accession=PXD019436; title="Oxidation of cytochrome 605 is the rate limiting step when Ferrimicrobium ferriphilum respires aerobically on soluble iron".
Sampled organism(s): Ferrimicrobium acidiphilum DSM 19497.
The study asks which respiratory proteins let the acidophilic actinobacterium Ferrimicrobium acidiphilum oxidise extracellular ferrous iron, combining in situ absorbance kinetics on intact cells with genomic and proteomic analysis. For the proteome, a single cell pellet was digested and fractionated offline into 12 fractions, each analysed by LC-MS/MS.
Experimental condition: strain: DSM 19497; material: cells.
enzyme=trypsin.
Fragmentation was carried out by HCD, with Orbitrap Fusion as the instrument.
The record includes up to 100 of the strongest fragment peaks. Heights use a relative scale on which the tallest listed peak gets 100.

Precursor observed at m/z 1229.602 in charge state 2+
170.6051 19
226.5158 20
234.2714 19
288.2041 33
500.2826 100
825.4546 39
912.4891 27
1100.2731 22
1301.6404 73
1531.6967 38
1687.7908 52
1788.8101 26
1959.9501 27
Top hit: EGSLLGLTGVDDPYESPLDPDLR
Probability: 0.90
Other contenders: none in contention
Calculated mass: 2457.1911 Da | Protein match: Adenylyl-sulfate kinase (cysC, A0A0D8FQN5) | Position in protein: 130-152 | Observed mass: 2457.189 Da | Order taken from the database: E1-L7, G9-V10, P13-E15, P17-D19, P20-D21, L22-R23
What each peak is: 288.2041 y2, 500.2826 y4, 825.4546 y7, 912.4891 y8, 1301.6404 y11, 1531.6967 y13, 1687.7908 y15, 1788.8101 y16